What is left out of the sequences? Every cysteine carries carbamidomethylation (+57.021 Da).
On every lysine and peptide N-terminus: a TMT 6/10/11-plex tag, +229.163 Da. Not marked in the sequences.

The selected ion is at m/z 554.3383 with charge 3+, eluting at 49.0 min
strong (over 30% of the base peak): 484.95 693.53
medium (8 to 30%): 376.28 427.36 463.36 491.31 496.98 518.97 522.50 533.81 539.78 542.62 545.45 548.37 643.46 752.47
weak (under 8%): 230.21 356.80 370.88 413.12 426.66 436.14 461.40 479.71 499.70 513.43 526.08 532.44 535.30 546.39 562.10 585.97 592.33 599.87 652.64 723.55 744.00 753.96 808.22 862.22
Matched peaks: y1 +K 376.28, y2 +D 491.31, y3 +T 592.33, y4 +T 693.53, y6^2 +LD 461.40, b4^2 370.88, b5^2 +L 427.36, b6^2 +D 484.95, b7^2 +T 535.30, b8^2 +T 585.97, b9^2 +D 643.46, b4-NH3 723.55, precursor-H2O^3 548.37
Suggested sequence: RQLLLDTTDK
Conf.: confident
Chemical formula: C67[13C]8H131N17[15N]2O22 | Calculated mass: 1659.9925 Da | Explained intensity: 53% | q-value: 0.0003 | Organism: Homo sapiens

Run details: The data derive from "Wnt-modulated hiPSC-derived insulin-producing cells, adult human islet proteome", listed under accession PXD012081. The sample derives from Homo sapiens. Sample conditions: run type: fraction series; material: hiPSC-derived pancreatic endocrine cells and adult pancreatic islets (mixed in TMT pool); extract: basic pH reversed-phase peptide fraction. Cleaved with trypsin. Mass spectrometer Orbitrap Fusion, fragmentation CID. Low-resolution MS/MS; allow 0.5 m/z on fragment masses.